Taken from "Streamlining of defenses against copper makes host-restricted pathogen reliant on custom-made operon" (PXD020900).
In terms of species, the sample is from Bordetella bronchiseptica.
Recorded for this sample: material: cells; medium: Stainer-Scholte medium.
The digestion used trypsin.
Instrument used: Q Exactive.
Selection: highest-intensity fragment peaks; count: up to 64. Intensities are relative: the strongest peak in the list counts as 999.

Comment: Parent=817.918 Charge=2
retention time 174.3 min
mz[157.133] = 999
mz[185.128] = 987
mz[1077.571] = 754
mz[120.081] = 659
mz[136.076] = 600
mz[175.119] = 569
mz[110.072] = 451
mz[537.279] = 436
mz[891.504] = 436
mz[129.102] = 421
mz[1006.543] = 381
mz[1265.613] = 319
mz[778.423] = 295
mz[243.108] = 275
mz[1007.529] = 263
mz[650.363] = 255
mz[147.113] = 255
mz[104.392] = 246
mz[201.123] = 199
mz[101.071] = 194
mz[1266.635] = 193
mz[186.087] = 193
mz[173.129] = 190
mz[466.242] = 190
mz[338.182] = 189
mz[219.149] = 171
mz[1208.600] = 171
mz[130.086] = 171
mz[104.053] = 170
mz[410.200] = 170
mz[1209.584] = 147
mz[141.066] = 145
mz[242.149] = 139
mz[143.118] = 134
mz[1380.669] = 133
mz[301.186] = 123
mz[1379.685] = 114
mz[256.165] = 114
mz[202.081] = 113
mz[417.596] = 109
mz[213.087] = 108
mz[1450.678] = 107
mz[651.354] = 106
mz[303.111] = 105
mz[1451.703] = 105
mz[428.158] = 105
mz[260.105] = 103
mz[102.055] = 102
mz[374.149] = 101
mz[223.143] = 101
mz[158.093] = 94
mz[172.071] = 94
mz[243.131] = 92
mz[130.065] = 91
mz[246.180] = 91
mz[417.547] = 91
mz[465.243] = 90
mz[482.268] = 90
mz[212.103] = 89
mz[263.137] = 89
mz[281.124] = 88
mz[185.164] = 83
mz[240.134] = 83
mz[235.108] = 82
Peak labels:
m/z 175.119: y1 +R
m/z 338.182: y2 +Y
m/z 466.242: y3 +Q
m/z 537.279: y4 +A
m/z 650.363: y5 +L
m/z 778.423: y6 +Q
m/z 891.504: y7 +L
m/z 1006.543: y8 +D
m/z 1077.571: y9 +A
m/z 1208.600: y10 +M
m/z 1379.685: y12 +NG
m/z 185.128: b2 +AL
m/z 256.165: b3 +A
m/z 158.093: y1-NH3
m/z 410.200: b5-NH3
m/z 157.133: a2
m/z 172.071: int. NG
m/z 186.087: int. AN
m/z 242.149: int. LQ
m/z 243.108: int. ANG
m/z 260.105: int. GMA
m/z 303.111: int. NGM
m/z 374.149: int. ANGM
m/z 101.071: immonium Q
m/z 104.053: immonium M
m/z 136.076: immonium Y
Interpretation: ALANGMADLQLAQYR
Chance of being right: 99%
Modifications: none
Elemental formula: C70H115N21O22S
Calculated mass: 1633.8246 Da
Explained intensity: 57%
From protein: Type I secretion outer membrane protein, TolC family (L490_0946, A0ABR4RHT0)
Protein's organism: Bordetella bronchiseptica
Measured neutral mass: 1633.821 Da
Order taken from the database: A1-L2, N4-G5